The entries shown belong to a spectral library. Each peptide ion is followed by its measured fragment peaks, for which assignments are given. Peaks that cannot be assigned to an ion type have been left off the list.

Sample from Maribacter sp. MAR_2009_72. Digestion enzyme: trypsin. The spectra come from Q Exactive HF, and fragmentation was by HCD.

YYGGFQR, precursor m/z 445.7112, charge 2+
> 84.045 14 immonium Q-NH3
> 101.071 17 immonium Q
> 112.087 12 immonium R-NH3
> 120.080 39 immonium F
> 136.076 999 immonium Y
> 158.092 16 y1-NH3
> 175.119 92 y1
> 276.132 17 FQ internal
> 286.151 25 y2-NH3
> 299.139 354 a2
> 327.134 22 b2
> 507.266 38 y4
> 547.260 17 y5-NH3
> 564.288 476 y5
> 727.347 81 y6
Reliability: probable, 95%